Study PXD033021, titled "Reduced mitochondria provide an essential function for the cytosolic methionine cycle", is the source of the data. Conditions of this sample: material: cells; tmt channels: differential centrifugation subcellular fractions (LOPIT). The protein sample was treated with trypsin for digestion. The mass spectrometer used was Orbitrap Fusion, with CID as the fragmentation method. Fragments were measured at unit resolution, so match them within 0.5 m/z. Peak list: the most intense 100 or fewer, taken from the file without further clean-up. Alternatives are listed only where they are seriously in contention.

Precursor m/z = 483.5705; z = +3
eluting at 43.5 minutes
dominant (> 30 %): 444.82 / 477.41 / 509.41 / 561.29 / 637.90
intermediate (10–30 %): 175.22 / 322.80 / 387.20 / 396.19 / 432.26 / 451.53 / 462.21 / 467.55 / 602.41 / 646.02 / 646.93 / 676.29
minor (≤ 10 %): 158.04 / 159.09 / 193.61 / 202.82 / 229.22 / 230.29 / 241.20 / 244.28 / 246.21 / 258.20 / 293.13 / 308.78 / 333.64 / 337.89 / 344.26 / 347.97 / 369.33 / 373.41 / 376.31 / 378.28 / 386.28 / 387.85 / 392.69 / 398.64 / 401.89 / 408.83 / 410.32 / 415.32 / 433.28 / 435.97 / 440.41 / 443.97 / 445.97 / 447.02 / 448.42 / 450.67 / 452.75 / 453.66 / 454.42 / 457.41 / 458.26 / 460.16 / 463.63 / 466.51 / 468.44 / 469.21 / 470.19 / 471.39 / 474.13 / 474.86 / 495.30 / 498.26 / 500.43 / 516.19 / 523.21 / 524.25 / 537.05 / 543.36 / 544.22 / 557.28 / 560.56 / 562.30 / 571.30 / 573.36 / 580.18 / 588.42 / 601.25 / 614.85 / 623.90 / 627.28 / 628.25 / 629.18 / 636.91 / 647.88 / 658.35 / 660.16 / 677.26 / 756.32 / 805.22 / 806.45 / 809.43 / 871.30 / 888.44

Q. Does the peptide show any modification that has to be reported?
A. Yes; a TMT 6/10/11-plex tag on the N-terminus.

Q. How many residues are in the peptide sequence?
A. A total of 9 residues.

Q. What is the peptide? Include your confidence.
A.
* (tmt)-REEEDEWAR - secure

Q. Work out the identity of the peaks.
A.
y1: 175.22
y2: 246.21
y3: 432.26
y4: 561.29
y5: 676.29
y7^2: 467.55
b3^2: 322.80
b4^2: 387.20
b5^2: 444.82
b6^2: 509.41
b7^2: 602.41
b8^2: 637.90
precursor-H2O^3: 477.41
imm. W: 159.09
y3 M+1: 433.28
y4 M+1: 562.30
y5 M+1: 677.26

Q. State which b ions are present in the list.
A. b3, b4, b5, b6, b7 and b8.

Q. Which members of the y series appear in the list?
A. y1, y2, y3, y4, y5 and y7.